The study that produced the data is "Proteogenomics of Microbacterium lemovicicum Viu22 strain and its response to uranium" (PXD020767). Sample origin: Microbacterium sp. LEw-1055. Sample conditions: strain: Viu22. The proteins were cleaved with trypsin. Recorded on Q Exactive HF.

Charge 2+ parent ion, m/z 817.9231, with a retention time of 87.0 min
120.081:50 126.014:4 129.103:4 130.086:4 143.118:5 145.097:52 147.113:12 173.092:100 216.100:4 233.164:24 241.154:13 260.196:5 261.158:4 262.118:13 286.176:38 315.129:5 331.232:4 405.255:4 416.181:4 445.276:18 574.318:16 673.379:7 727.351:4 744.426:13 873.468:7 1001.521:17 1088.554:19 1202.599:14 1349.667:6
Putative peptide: TALFNSGAEAVENAIK
Posterior probability: 99%
Formula: C71H115N19O25; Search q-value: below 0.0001
Fragment annotation:
mz,ion
120.081,immonium F
129.103,y1-18
130.086,y1-17
145.097,a2
147.113,y1
173.092,b2
216.100,SGA internal
233.164,LF-28 internal
260.196,y2
261.158,LF internal
262.118,FN internal
286.176,b3
315.129,ENA internal
331.232,y3
445.276,y4
574.318,y5
673.379,y6
744.426,y7
873.468,y8
1001.521,y10
1088.554,y11
1202.599,y12
1349.667,y13